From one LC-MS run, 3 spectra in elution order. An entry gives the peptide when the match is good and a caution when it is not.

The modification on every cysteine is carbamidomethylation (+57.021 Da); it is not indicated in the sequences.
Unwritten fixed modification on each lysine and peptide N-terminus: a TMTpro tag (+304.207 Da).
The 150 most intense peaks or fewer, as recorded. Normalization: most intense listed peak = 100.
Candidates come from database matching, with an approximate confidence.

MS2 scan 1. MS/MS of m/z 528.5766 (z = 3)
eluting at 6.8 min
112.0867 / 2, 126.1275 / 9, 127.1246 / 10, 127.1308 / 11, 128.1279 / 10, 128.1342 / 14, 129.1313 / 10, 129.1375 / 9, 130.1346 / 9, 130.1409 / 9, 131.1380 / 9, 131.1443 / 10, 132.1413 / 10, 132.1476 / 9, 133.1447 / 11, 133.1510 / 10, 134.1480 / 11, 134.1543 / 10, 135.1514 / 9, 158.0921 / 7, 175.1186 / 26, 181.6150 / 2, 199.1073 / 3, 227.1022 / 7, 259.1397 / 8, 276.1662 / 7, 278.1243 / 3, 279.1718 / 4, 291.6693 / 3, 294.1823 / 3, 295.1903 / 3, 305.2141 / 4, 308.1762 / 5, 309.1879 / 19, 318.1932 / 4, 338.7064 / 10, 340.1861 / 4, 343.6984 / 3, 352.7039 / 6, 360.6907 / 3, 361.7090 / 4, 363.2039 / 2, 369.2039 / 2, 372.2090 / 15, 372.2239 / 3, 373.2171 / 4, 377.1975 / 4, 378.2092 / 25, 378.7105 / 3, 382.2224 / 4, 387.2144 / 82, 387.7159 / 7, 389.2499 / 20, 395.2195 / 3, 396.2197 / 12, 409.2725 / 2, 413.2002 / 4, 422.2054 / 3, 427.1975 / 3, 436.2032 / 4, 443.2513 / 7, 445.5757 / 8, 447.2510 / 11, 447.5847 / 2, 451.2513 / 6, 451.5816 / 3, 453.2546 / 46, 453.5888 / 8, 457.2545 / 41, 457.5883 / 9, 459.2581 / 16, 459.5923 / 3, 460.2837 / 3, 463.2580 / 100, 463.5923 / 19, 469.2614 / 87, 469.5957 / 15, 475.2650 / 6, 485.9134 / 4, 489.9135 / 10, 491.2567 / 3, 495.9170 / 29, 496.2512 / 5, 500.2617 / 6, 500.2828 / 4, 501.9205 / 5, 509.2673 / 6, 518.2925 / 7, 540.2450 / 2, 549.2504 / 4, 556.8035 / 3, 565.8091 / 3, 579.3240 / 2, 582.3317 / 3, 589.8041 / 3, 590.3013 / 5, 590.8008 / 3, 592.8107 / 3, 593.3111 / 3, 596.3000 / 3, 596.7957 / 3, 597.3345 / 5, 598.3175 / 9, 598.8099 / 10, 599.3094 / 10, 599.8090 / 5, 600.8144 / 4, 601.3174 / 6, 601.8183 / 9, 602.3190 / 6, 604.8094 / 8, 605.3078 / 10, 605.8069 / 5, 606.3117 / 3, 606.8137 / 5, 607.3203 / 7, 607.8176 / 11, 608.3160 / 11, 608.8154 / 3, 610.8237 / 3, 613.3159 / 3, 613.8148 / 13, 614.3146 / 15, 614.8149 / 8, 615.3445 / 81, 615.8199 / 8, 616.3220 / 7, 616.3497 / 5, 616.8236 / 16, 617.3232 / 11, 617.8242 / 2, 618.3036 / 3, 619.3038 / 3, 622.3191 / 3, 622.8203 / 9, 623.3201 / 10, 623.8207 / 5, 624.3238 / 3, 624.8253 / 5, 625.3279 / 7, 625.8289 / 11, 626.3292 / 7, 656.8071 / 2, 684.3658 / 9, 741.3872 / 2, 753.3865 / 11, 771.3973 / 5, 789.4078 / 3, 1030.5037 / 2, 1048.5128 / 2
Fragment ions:
175.1186  y1
276.1662  y2
389.2499  y3
518.2925  y4
615.3445  y5
308.1762  y5^2+
158.0921  y1-NH3
259.1397  y2-NH3
372.2239  y3-NH3
500.2828  y4-H2O
597.3345  y5-H2O
598.3175  y5-NH3
684.3658  y6-H3PO4
771.3973  y7-H3PO4
309.1879  b3-H3PO4^2+
352.7039  b4-H3PO4^2+
436.2032  b5-H3PO4^2+
549.2504  b7-H3PO4^2+
495.9170  precursor-H3PO4^3+
340.1861  int. PEL
112.0867  imm(R-NH3)
305.2141  tag ion
126.1275  reporter ion
127.1246  reporter ion
127.1308  reporter ion
128.1279  reporter ion
128.1342  reporter ion
129.1313  reporter ion
129.1375  reporter ion
130.1346  reporter ion
130.1409  reporter ion
131.1380  reporter ion
131.1443  reporter ion
132.1413  reporter ion
132.1476  reporter ion
133.1447  reporter ion
133.1510  reporter ion
134.1480  reporter ion
134.1543  reporter ion
135.1514  reporter ion
496.2512  precursor-H3PO4^3+ iso1
616.3497  y5 iso1
Call: S[Phospho]SRSS[Phospho]PELTR (prob. 55%) or SS[Phospho]RSS[Phospho]PELTR (prob. 40%)

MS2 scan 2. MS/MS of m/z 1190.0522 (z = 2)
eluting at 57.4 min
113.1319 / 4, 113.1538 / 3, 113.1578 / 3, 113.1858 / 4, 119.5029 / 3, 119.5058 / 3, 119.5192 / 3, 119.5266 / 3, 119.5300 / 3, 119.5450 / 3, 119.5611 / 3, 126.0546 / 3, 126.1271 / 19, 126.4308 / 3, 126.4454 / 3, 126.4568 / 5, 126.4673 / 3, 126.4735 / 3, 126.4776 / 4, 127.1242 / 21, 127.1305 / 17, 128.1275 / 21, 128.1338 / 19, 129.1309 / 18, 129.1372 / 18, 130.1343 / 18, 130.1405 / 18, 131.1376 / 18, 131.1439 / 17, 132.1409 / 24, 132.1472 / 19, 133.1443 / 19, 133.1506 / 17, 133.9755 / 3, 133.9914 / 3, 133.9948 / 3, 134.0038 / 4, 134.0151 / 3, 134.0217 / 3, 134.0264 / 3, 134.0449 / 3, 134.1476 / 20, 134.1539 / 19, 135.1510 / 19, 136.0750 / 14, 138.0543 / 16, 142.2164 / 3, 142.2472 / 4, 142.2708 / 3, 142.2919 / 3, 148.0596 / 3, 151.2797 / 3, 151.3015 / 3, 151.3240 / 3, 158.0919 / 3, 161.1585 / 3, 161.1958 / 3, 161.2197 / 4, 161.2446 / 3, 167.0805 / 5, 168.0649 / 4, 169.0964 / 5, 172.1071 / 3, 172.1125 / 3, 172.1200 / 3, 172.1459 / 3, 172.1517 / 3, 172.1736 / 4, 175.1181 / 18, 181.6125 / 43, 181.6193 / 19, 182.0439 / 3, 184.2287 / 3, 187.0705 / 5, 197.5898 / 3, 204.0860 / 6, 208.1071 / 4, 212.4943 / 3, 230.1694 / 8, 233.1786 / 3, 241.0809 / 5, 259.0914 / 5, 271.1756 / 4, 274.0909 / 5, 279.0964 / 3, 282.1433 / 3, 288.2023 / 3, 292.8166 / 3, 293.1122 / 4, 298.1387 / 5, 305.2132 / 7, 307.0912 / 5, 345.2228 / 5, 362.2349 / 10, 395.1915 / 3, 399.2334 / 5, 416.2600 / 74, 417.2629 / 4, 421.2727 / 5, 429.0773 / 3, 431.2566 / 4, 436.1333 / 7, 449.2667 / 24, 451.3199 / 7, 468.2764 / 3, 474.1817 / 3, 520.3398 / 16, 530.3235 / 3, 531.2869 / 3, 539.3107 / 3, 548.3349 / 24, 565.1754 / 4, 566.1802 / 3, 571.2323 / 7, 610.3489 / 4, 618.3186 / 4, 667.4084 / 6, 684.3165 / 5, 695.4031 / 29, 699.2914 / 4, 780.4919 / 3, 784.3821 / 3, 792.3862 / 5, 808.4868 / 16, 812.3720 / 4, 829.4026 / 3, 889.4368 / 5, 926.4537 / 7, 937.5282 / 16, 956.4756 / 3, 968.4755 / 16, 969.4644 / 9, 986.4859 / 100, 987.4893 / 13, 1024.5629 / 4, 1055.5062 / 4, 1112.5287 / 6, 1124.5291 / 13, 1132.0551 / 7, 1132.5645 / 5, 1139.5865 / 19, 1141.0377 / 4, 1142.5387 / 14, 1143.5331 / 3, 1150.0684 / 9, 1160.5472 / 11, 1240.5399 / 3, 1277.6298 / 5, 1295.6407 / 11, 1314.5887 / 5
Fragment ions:
175.1181  y1
288.2023  y2
345.2228  y3
416.2600  y4
531.2869  y5
618.3186  y6
792.3862  y8
889.4368  y9
986.4859  y10
362.2349  b1
449.2667  b2
548.3349  b3
695.4031  b4
808.4868  b5
937.5282  b6
1024.5629  b7
1139.5865  b8
158.0919  y1-NH3
271.1756  y2-NH3
399.2334  y4-NH3
968.4755  y10-H2O
969.4644  y10-NH3
1055.5062  y11-H3PO4
1142.5387  y12-H3PO4
431.2566  b2-H2O
530.3235  b3-H2O
1295.6407  b10-H3PO4
421.2727  a2
520.3398  a3
667.4084  a4
780.4919  a5
187.0705  int. DA
282.1433  int. PPS
474.1817  int. PSSSD
571.2323  int. PPSSSD
305.2132  tag ion
126.1271  reporter ion
127.1242  reporter ion
127.1305  reporter ion
128.1275  reporter ion
128.1338  reporter ion
129.1309  reporter ion
129.1372  reporter ion
130.1343  reporter ion
130.1405  reporter ion
131.1376  reporter ion
131.1439  reporter ion
132.1409  reporter ion
132.1472  reporter ion
133.1443  reporter ion
133.1506  reporter ion
134.1476  reporter ion
134.1539  reporter ion
135.1510  reporter ion
417.2629  y4 iso1
987.4893  y10 iso1
1143.5331  y12-H3PO4 iso1
Call: GSVFLESDSS[Phospho]PPSSSDAGLR (prob. 95%)
Modifications: phosphorylation on S10

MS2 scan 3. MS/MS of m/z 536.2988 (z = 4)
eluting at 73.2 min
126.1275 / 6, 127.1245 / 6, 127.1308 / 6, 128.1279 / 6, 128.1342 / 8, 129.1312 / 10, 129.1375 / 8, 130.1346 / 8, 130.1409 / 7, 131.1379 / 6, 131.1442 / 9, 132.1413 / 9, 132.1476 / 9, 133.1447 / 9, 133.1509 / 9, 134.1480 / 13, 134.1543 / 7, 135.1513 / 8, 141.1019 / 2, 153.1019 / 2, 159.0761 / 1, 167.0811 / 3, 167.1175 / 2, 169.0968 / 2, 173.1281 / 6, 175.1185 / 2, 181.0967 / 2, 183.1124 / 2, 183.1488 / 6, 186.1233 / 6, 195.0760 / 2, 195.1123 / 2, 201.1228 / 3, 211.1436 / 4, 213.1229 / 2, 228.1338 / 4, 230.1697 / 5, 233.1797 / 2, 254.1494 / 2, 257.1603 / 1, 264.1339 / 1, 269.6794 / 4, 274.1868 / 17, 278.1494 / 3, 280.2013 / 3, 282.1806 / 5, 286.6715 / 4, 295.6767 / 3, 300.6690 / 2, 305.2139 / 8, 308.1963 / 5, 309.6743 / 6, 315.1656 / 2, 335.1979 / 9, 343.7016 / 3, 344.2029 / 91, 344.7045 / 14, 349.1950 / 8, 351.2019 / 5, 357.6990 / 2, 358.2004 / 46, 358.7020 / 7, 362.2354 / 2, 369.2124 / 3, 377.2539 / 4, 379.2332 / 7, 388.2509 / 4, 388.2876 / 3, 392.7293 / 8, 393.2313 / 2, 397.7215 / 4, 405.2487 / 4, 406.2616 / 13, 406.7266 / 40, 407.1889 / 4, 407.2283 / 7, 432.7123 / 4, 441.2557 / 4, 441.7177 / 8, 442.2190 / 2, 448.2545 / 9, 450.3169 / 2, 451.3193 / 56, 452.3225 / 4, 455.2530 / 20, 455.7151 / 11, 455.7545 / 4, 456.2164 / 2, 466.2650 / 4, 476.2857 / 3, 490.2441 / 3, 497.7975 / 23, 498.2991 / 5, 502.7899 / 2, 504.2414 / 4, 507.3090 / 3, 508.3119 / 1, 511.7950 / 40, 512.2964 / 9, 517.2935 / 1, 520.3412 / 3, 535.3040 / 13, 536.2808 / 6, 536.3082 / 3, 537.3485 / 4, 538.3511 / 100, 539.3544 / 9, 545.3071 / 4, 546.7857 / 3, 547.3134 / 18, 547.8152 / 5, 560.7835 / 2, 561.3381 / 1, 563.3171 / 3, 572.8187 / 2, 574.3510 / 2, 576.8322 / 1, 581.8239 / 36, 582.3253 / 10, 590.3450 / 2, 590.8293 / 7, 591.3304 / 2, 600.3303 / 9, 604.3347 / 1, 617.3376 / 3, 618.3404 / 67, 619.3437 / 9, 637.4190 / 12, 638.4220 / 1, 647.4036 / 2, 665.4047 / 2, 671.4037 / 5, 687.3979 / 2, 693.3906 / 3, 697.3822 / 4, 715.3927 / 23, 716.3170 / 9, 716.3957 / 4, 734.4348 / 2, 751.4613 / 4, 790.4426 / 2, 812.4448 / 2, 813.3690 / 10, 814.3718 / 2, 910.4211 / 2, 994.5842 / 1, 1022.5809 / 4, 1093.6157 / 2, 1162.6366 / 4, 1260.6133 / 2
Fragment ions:
451.3193  y1
538.3511  y2
269.6794  y2^2+
637.4190  y3
751.4613  y4
665.4047  y10^2+
406.2616  b1
716.3170  b3
813.3690  b4
910.4211  b5
520.3412  y2-H2O
734.4348  y4-NH3
517.2935  b2-H2O
618.3404  b3-H3PO4
715.3927  b4-H3PO4
812.4448  b5-H3PO4
1022.5809  b7-H3PO4
1093.6157  b8-H3PO4
1260.6133  b9-H2O
507.3090  a2
282.1806  int. PLA
308.1963  int. PPL
315.1656  int. SLN
369.2124  int. PLAS
379.2332  int. PPLA
405.2487  int. PPPL
466.2650  int. PPLAS
476.2857  int. PPPLA
563.3171  int. PPPLAS
305.2139  tag ion
126.1275  reporter ion
127.1245  reporter ion
127.1308  reporter ion
128.1279  reporter ion
128.1342  reporter ion
129.1312  reporter ion
129.1375  reporter ion
130.1346  reporter ion
130.1409  reporter ion
131.1379  reporter ion
131.1442  reporter ion
132.1413  reporter ion
132.1476  reporter ion
133.1447  reporter ion
133.1509  reporter ion
134.1480  reporter ion
134.1543  reporter ion
135.1513  reporter ion
452.3225  y1 iso1
508.3119  a2 iso1
539.3544  y2 iso1
619.3437  b3-H3PO4 iso1
638.4220  y3 iso1
716.3957  b4-H3PO4 iso1
814.3718  b4 iso1
Call: TET[Phospho]PPPLASLNVSK (prob. 98%)
Modifications: phosphorylation on T3

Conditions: Source organism: Homo sapiens. Urea lysis, reduction/alkylation, LysC/trypsin digestion, TMT16 labelling, pooling, Fe-NTA phosphopeptide enrichment, StageTip desalting; hrMS2 on Orbitrap Eclipse (flow-through fractionated by basic reverse phase for RTS-SPS-MS3). Recorded for this sample: strain: RPE1; material: cells; tmt mix: wild type and Cdh1 mutant, barasertib and untreated. Protease for the digest: trypsin. Acquisition: HCD on Orbitrap Eclipse.